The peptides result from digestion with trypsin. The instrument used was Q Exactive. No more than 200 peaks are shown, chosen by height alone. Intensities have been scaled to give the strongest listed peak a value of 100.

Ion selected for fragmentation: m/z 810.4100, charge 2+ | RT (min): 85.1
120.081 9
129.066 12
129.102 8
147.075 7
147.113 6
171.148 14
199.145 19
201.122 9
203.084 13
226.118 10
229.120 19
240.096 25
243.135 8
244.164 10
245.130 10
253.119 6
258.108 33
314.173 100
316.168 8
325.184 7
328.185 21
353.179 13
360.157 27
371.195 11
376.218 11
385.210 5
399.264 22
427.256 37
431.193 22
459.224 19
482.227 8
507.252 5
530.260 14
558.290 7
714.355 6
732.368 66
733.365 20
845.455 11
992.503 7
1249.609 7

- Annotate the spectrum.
  147.113 = y1 +K, 376.218 = y4 +TAG, 507.252 = y5 +M, 732.368 = y7 +PQ, 845.455 = y8 +I, 1249.609 = y11 +EQF, 258.108 = b2 +EQ, 371.195 = b3 +I, 129.102 = y1-H2O, 714.355 = y7-H2O, 240.096 = b2-H2O, 353.179 = b3-H2O, 482.227 = b4-H2O, 120.081 = F immonium, 733.365 = y7 13C

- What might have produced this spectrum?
  EQIEQFIPQMTAGK
Conf.: 99%

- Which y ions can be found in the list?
  y1, y4, y5, y7, y8 and y11.

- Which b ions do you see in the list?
  b2 and b3.

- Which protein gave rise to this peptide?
  Long-chain specific acyl-CoA dehydrogenase, mitochondrial (Acadl, P15650), residues 152 to 165.

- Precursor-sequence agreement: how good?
  The theoretical m/z is 810.4085, which gives an error of +1.8 ppm.